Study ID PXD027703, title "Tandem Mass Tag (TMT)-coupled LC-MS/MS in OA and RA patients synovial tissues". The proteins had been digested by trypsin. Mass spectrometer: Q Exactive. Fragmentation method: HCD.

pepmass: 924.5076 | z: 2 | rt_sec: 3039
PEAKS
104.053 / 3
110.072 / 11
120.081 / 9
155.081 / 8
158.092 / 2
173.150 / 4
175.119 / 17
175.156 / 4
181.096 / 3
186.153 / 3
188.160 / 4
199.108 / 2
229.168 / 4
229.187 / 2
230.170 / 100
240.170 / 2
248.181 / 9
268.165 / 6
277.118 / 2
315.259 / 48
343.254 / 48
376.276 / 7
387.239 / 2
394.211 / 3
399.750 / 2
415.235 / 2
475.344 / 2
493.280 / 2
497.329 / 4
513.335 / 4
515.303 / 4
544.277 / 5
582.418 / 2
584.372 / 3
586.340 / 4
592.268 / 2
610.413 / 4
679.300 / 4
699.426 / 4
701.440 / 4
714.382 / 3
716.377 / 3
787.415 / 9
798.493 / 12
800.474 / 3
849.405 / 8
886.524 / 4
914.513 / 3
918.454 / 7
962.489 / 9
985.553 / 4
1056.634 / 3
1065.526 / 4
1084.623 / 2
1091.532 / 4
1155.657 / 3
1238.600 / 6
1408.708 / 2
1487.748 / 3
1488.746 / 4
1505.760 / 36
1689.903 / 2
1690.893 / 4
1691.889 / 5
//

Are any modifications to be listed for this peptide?
Yes. On the peptide: a TMT 6/10/11-plex tag on the N-terminus.

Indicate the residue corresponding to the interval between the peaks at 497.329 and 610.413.
The peaks are 113.084 apart, matching leucine or isoleucine (L/I) with residue mass 113.084.

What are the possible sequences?
(+229.16)-IPGIFELGISSQSDR, 0.99

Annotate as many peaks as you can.
mz,ion
120.081,imm(F)
155.081,internal-PG
158.092,y1-NH3+
175.119,y1+
230.170,cleaved tag
268.165,internal-PGI
277.118,internal-FE
315.259,a1+
343.254,b1+
415.235,internal-PGIF
497.329,b3+
544.277,internal-PGIFE
582.418,a4+
592.268,y5+
610.413,b4+
679.300,y6+
849.405,y8+
886.524,b6+
962.489,y9+
1056.634,b8+
1091.532,y10+
1238.600,y11+
1408.708,y13+
1487.748,y14-H2O+
1488.746,y14-NH3+
1505.760,y14+

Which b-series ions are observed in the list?
b1, b3, b4, b6 and b8.

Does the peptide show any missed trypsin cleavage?
None were missed.

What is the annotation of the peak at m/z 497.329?
The ion observed at m/z 497.329 is b3+. It represents the first 3 residues (IPG), charge 1+.

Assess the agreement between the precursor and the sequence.
The theoretical m/z is 924.5069, which gives an error of +0.8 ppm.